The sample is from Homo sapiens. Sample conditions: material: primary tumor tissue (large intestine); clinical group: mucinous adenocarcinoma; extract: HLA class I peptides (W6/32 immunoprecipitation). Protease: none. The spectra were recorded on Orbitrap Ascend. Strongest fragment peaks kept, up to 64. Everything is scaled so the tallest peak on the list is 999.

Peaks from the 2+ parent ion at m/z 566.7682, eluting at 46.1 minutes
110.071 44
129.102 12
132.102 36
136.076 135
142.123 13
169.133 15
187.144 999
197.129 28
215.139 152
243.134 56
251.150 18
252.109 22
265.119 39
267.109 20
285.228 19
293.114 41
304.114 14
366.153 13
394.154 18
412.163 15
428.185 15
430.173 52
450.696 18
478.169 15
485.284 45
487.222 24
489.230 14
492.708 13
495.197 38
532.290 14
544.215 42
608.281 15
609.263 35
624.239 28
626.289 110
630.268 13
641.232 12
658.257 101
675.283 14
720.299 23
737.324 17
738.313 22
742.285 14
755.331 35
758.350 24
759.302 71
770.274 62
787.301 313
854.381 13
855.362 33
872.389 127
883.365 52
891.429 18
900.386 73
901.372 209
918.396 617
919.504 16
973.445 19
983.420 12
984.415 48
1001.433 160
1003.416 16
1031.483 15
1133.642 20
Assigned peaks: 132.102 y1 | 489.230 y4 | 626.289 y5 | 755.331 y6 | 918.396 y7 | 1031.483 y8 | 215.139 b2 | 758.350 b6 | 872.389 b7 | 1001.433 b8 | 243.134 y2-H2O | 608.281 y5-H2O | 609.263 y5-NH3 | 737.324 y6-H2O | 738.313 y6-NH3 | 900.386 y7-H2O | 901.372 y7-NH3 | 450.696 y7-H2O++ | 197.129 b2-H2O | 854.381 b7-H2O | 855.362 b7-NH3 | 428.185 b7-NH3++ | 983.420 b8-H2O | 984.415 b8-NH3 | 492.708 b8-NH3++ | 187.144 a2 | 973.445 a8 | 252.109 internal HN | 265.119 internal YE-CO | 267.109 internal EH | 293.114 internal YE | 366.153 internal HNN | 412.163 internal YEH-H2O | 430.173 internal YEH | 495.197 internal EHNN | 544.215 internal YEHN | 110.071 immonium H | 136.076 immonium Y
Peptide: TLYEHNNEL [confident]
Calculated mass: 1131.5197 Da | Error: +1.9 ppm | Share of listed intensity explained: 77% | Cleavages seen: 8 of 8 | Protein's organism: Homo sapiens | Precursor neutral mass: 1131.522 Da | Residues the ladder does not order: none